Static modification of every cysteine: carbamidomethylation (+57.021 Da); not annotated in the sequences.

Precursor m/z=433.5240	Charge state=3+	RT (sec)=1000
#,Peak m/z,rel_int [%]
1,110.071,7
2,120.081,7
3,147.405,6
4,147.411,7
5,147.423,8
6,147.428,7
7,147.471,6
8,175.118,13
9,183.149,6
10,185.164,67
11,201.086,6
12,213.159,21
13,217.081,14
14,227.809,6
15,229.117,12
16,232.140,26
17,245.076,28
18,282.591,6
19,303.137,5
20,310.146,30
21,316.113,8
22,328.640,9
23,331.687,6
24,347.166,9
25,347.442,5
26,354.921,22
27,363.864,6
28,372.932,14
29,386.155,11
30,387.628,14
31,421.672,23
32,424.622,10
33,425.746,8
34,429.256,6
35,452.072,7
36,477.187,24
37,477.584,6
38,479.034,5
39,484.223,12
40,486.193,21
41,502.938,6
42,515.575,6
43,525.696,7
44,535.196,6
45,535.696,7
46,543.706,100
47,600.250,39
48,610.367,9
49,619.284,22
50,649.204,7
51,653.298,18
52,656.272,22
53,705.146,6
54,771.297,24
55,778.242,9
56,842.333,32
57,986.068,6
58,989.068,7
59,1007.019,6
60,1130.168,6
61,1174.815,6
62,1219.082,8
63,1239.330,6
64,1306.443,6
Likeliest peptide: VLDEADGDHDGR (confidence 0.99)
Elemental formula: C51H79N17O23 | Monoisotopic mass: 1297.5535 Da | Backbone bonds with an ion: 10 of 11 | Order not fixed by the main ion series: G7-D8
Peak labels: 110.07 immonium H, 175.12 y1, 185.16 a2, 201.09 EA internal, 213.16 b2, 217.08 DE-CO internal, 229.12 LD internal, 232.14 y2, 245.08 DE internal, 316.11 DEA internal, 328.64 y6++, 347.17 y3, 386.16 y7++, 421.67 y8++, 477.19 y9-H2O++, 484.22 y4, 486.19 y9++, 535.20 y10-NH3++, 535.70 y10-NH3++ M+1, 543.71 y10++, 600.25 y11++, 656.27 y6, 771.30 y7, 842.33 y8

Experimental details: Recorded for this sample: run type: standard. Fragment ions were generated by HCD. Origin: chemical peptide synthesis.